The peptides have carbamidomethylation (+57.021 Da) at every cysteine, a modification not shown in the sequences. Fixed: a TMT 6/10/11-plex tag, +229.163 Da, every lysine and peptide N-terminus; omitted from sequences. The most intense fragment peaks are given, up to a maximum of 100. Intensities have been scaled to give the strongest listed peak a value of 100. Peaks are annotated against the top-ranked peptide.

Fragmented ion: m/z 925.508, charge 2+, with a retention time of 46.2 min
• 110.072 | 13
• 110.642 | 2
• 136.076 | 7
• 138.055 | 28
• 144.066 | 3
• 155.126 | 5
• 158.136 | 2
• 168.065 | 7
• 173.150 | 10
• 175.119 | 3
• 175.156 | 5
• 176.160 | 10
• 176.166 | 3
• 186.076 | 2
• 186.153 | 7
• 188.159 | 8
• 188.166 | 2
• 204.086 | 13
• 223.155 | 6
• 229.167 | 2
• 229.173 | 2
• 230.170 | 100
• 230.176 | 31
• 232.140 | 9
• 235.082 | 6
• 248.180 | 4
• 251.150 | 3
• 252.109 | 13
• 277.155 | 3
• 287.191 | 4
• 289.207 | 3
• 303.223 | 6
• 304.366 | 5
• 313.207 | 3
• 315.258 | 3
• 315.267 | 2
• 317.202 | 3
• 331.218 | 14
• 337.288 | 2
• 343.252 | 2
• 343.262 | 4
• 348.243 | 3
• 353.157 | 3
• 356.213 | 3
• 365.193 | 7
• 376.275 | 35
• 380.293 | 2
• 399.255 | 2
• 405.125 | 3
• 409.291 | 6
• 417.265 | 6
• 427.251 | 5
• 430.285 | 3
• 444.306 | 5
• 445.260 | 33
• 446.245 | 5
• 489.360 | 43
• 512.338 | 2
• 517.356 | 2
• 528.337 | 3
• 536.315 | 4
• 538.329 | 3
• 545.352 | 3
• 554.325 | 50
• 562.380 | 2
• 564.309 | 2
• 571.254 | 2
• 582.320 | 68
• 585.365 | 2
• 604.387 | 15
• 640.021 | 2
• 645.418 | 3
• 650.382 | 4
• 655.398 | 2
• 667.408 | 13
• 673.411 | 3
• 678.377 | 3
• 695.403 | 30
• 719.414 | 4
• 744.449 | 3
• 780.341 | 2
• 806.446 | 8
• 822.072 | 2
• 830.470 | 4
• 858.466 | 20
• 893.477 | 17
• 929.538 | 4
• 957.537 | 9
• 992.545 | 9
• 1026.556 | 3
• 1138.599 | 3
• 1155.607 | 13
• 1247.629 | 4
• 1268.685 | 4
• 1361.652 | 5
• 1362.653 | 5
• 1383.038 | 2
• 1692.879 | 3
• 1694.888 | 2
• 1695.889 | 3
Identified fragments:
ion	m/z
y1	376.275
y2	489.360
y3	604.387
y4	719.414
y5	806.446
y6	893.477
y7	992.545
y8	1155.607
y9	1268.685
b1	331.218
b2	445.260
b3	582.320
b4	695.403
b5	858.466
b6	957.537
b10	1361.652
b2-H2O	427.251
b3-H2O	564.309
b4-NH3	678.377
b7-H2O	1026.556
a1	303.223
a2	417.265
a3	554.325
a4	667.408
a5	830.470
a6	929.538
int HI-CO	223.155
int HI	251.150
int NH	252.109
int IY	277.155
int NHI	365.193
int SSDD	405.125
imm(H)	110.072
imm(Y)	136.076
tag ion	230.170
b10 isotope	1362.653
Peptide matches:
* TNHIYVSSDDIK (99%)
Monoisotopic mass: 1848.9987 Da | Backbone bonds with an ion: 11 of 11 | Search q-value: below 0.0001 | Organism: Homo sapiens | Measured neutral mass: 1849.001 Da | Order not fixed by the main ion series: none

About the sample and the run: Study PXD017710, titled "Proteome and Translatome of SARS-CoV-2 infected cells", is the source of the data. The sample analysed here came from Homo sapiens. Conditions of this sample: run type: fraction series; material: cells; fraction: 3. The digesting enzyme was trypsin. Mass spectrometer Q Exactive HF, fragmentation HCD.